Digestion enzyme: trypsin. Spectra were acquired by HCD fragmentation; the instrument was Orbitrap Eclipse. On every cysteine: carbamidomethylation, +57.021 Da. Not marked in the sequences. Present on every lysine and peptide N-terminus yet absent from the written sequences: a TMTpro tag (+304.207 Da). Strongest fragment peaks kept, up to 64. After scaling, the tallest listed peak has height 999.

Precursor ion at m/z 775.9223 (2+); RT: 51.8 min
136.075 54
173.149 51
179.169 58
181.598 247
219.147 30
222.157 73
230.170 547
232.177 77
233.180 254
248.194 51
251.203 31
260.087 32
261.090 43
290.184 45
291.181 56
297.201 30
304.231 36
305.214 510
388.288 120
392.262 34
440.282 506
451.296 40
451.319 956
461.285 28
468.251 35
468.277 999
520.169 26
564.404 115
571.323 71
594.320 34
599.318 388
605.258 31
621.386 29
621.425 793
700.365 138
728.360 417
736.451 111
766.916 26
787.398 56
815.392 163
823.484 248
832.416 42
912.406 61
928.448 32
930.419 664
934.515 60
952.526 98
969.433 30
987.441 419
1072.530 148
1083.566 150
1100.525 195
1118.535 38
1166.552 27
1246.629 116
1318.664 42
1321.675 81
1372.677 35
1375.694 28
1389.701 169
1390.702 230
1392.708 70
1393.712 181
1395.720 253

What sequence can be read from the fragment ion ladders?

The neutral mass calculated from the precursor m/z 775.9223 and charge 2+ is 1549.830 Da.

Series: y; read from: C-terminus; start: water plus a proton (19.018):
y1 451.319: +432.301 = K(+304.21)
y2 564.404: +113.085 = L/I
y3 621.425: +57.021 = G
y4 736.451: +115.026 = D
y5 823.484: +87.033 = S
y6 952.526: +129.042 = E
y7 1083.566: +131.040 = M
What remains between the final y ion and the whole peptide (MH+)? 467.27 = Y with the terminal +304.21

b series, N-terminal residue first, counted from a proton (1.007):
b1 468.277: +467.270 = Y with the terminal +304.21
b2 599.318: +131.041 = M
b3 728.360: +129.042 = E
b4 815.392: +87.032 = S
b5 930.419: +115.027 = D
b6 987.441: +57.022 = G
b7 1100.525: +113.084 = L/I
Going from the last b ion to the whole peptide (MH+ minus water): 432.30 = K(+304.21)

The peptide comes out as YMESDGIK, calculated mass 1549.831 Da. The mass differences alone cannot distinguish L from I.

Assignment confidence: 99%
Fragment ions:
mz,ion
451.319,y1
564.404,y2
621.425,y3
736.451,y4
823.484,y5
952.526,y6
1083.566,y7
468.277,b1
599.318,b2
728.360,b3
815.392,b4
930.419,b5
987.441,b6
1100.525,b7
934.515,y6-H2O
468.251,y6-NH3^2
912.406,b5-H2O
969.433,b6-H2O
440.282,a1
571.323,a2
700.365,a3
787.398,a4
1072.530,a7
766.916,precursor-H2O^2
260.087,SDG internal
261.090,ME internal
136.075,imm. Y
305.214,tag ion